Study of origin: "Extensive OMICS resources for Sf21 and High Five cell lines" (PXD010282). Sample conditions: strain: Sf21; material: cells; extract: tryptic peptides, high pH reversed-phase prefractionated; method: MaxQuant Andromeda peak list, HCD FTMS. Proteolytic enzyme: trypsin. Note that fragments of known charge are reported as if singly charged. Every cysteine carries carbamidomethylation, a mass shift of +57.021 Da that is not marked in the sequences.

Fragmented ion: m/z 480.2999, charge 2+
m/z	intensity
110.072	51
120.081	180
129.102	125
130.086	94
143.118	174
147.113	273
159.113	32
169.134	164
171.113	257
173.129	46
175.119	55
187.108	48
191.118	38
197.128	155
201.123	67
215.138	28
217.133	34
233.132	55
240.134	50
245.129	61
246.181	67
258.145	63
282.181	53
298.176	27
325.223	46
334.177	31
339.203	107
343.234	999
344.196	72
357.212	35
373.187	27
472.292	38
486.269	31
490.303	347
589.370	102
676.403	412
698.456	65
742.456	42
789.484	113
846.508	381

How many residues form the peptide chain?
Its length is 9 residues.

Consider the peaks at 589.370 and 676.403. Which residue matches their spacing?
Between the peaks lies a gap of 87.033, matching serine (S), for which the residue mass is 87.032.

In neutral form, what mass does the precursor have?
Result 958.585 Da; calc: (m/z − 1.00728) × 2.

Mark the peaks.
y1 at 147.113, y2 at 246.181, y3 at 343.234, y4 at 490.303, y5 at 589.370, y6 at 676.403, y7 at 789.484, y8 at 846.508, b2 at 171.113, y1-H2O at 129.102, y1-NH3 at 130.086, y3-H2O at 325.223, y4-H2O at 472.292, a2 at 143.118, int SV-CO at 159.113, int PV-CO at 169.134, int LS-CO at 173.129, int SV at 187.108, int PV at 197.128, int LS at 201.123, int FP-CO at 217.133, int GLS-H2O at 240.134, int FP at 245.129, int GLS at 258.145, int SVF at 334.177, int VFP at 344.196, int GLSV at 357.212, Imm-F at 120.081

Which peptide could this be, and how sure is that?
LGLSVFPVK
How sure: 99%

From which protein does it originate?
procollagen-proline 4-dioxygenase (LOC118282117, A0A2H1V446, Spodoptera frugiperda), residues 474 to 482.

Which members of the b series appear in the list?
b2.